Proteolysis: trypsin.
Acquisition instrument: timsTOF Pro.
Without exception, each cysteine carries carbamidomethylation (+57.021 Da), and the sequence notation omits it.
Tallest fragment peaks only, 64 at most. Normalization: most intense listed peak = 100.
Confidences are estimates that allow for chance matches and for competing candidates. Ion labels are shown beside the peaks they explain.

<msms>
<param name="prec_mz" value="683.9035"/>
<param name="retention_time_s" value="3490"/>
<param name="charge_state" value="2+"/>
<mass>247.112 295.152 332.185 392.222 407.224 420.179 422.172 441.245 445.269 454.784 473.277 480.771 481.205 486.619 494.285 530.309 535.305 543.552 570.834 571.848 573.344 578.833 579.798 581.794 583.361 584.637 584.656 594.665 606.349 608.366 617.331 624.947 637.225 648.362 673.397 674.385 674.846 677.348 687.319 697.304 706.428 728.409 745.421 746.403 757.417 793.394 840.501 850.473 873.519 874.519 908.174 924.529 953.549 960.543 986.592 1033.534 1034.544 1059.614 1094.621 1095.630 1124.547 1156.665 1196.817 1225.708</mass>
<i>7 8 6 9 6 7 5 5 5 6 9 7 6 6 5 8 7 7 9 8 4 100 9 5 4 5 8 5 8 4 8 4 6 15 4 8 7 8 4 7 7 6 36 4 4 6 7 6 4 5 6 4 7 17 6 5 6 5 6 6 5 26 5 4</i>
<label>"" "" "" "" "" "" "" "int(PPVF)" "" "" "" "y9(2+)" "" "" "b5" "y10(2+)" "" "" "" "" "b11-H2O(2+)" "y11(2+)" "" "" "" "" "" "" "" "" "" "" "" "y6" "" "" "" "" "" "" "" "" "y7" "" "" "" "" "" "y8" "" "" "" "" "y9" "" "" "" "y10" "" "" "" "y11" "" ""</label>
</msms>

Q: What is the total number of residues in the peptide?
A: 13 residues.

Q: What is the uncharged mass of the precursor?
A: Multiplying (m/z − 1.00728) by 2 gives a neutral mass of 1365.792 Da.

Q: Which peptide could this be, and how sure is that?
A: PIPVSKPPVFTGK
Est. probability: 99%

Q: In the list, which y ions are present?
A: y6, y7, y8, y9, y10 and y11.

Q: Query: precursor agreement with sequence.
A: Theoretical m/z 683.9083; mass error -7.0 ppm.

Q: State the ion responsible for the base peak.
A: mz=578.833; ion=y11(2+); description=the last 11 residues (PVSKPPVFTGK), charge 2+

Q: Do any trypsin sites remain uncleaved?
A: No.